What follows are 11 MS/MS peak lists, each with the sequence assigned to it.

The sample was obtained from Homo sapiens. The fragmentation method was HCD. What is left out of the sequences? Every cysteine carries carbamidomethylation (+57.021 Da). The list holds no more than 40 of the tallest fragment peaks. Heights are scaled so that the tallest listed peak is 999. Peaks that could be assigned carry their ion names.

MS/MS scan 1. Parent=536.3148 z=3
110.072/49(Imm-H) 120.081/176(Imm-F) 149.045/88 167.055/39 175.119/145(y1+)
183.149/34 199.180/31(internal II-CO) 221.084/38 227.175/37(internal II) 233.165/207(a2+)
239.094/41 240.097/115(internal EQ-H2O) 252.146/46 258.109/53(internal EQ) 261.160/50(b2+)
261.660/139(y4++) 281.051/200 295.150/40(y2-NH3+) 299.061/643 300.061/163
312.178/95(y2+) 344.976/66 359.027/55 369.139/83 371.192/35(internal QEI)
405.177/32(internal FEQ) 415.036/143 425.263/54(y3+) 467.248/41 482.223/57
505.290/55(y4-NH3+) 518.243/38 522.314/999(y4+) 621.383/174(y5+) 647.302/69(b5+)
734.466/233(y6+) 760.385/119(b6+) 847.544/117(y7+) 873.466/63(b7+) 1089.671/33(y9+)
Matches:
- LFEQEIILVPIHR (prob. 99%)
Mods: none
Neutral mass: 1605.923 Da
Order taken from the database: L1-F2, E3-Q4

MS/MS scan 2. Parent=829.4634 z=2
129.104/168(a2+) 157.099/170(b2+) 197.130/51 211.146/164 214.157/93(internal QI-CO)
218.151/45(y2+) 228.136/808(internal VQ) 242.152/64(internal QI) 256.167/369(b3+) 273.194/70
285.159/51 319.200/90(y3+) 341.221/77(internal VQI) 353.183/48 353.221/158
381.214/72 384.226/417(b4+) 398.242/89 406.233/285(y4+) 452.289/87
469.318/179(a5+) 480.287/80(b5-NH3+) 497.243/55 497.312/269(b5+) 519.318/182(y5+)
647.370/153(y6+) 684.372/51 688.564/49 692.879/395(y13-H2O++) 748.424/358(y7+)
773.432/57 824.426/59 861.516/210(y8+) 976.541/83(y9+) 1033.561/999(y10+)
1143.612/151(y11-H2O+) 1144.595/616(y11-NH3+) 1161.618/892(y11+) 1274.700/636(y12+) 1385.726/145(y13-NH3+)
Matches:
- GVVQIQGDITQLSTAK (prob. 99%)
Mods: none
Neutral mass: 1656.912 Da
Order taken from the database: G1-V2, A15-K16

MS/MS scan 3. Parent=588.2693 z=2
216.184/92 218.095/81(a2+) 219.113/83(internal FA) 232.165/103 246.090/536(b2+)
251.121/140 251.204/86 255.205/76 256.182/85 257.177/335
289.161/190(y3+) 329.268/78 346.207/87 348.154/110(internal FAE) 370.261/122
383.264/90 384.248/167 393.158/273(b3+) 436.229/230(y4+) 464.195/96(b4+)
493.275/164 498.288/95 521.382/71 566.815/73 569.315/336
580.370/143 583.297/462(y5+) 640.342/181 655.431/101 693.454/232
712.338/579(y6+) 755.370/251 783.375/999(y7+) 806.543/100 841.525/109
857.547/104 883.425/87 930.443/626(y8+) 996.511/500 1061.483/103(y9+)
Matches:
- [+43.0058]-AMFAEFFGGR (prob. 99%)
Mods: carbamylation on the N-terminus
Neutral mass: 1174.524 Da
Order taken from the database: G8-R10

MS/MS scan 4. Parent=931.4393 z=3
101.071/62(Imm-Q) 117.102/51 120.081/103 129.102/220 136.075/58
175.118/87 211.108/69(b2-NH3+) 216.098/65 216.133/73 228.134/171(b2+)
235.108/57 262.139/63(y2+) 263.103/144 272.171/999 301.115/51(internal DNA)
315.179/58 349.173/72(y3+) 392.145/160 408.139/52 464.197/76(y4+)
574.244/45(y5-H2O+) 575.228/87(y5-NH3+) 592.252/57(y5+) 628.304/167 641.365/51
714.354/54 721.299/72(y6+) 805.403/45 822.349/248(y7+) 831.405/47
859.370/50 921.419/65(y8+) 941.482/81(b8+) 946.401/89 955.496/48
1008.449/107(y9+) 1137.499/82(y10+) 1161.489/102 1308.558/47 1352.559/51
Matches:
- VQWKVDNALQSGNSQESVTEQDSKD (prob. 99%)
Mods: none
Neutral mass: 2791.296 Da
Order taken from the database: V1-Q2, W3-A8, L9-Q15, K24-D25

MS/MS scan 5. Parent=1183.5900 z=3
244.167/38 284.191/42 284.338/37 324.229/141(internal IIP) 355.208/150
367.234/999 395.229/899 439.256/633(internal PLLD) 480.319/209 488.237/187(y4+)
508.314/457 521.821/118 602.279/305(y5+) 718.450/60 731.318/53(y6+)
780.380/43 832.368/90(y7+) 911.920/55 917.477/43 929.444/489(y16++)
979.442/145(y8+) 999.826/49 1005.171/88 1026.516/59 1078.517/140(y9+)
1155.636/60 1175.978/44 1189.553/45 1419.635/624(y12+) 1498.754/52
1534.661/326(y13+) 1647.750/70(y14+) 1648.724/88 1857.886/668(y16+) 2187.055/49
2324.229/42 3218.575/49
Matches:
- LEHAFNVAERQLGIIPLLDPEDVFTENPDEK (prob. 90%)
Mods: none
Neutral mass: 3547.748 Da
Order taken from the database: L1-I15, P16-L17, P20-D22, P28-K31

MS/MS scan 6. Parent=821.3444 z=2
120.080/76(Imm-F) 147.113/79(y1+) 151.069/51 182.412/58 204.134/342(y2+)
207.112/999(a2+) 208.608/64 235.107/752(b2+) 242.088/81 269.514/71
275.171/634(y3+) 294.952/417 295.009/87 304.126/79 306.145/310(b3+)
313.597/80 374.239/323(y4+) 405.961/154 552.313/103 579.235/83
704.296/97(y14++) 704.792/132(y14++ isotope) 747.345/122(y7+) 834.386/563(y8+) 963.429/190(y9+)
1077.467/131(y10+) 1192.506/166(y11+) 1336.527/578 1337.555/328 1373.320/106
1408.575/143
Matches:
- SFAGSDNESDEEVAGK (prob. 99%)
Mods: none
Neutral mass: 1640.674 Da
Order taken from the database: S1-F2, G4-S5, D10-E12

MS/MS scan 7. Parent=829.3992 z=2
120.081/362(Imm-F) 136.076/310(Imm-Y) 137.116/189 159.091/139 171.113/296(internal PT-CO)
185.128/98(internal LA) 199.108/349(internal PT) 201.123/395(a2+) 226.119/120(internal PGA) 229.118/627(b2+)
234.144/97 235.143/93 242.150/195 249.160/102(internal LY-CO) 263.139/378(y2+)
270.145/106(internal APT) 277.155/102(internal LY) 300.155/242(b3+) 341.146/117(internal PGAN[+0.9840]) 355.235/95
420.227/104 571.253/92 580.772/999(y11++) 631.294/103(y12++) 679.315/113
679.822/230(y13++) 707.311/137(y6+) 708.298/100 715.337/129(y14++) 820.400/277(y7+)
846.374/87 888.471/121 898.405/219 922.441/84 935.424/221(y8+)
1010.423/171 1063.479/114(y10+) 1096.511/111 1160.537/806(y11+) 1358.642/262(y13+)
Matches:
- DLAPTPGAN[+0.9840]LYGSHPF (prob. 99%)
Mods: deamidation on N9
Neutral mass: 1656.784 Da
Order taken from the database: D1-L2, G7-A8, Y11-H14, P15-F16

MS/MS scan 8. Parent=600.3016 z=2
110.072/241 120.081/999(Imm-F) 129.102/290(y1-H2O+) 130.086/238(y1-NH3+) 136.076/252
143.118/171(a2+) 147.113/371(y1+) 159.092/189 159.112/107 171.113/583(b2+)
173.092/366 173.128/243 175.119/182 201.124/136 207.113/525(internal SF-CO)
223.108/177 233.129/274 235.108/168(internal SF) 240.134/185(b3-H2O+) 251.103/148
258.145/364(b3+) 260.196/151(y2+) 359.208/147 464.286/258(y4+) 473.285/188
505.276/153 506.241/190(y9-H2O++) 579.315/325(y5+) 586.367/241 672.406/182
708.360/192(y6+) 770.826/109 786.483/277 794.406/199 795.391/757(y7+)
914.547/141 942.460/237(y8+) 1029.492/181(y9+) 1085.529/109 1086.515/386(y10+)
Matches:
- LGSFSEN[+0.9840]GFIK (prob. 99%)
Mods: deamidation on N7
Neutral mass: 1198.589 Da
Order taken from the database: G8-F9

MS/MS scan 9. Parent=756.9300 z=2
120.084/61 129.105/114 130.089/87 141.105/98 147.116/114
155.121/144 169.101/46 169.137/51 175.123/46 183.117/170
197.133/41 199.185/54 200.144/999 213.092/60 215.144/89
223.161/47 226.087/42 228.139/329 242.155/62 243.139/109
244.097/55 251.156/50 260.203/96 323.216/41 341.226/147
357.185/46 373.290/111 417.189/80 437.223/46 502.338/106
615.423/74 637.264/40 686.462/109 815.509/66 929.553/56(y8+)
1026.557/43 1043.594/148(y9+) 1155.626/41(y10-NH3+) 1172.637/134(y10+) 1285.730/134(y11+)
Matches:
- NILENKEGLELLK (prob. 90%)
Mods: none
Neutral mass: 1511.845 Da
Order taken from the database: N1-I2, K6-K13

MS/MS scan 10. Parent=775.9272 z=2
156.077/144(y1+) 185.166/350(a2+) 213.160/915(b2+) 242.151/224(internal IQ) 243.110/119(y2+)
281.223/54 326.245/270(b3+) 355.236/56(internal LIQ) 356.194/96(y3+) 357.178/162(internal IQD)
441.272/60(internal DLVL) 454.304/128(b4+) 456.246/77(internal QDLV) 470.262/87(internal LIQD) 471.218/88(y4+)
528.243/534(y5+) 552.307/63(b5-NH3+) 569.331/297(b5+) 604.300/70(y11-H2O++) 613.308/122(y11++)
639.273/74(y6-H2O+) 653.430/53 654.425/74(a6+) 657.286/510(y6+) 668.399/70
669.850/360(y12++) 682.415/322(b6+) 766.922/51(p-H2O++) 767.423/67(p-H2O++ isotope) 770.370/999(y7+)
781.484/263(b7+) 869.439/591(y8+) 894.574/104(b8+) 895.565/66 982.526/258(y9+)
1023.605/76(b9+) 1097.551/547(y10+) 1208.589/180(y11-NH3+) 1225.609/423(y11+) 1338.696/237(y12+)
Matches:
- VLIQDLVLEGDLSH (prob. 99%)
Mods: none
Neutral mass: 1549.840 Da
Order taken from the database: V1-L2

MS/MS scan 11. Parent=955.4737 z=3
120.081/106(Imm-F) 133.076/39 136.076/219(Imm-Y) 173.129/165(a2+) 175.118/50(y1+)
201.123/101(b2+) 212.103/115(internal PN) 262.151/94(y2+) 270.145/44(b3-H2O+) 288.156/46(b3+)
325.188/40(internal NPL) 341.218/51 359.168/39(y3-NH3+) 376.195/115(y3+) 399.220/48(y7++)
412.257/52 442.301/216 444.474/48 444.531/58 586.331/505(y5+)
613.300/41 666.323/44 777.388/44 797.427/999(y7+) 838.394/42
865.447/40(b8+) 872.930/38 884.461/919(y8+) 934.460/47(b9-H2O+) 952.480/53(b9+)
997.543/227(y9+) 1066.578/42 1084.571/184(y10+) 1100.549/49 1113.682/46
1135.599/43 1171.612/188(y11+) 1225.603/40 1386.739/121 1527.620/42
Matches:
- SLSPTLEHSSLFSGSYSSLSPNPLNSR (prob. 99%)
Mods: none
Neutral mass: 2863.399 Da
Order taken from the database: S1-L2, P4-H8, S10-Y16, P21-N22, P23-L24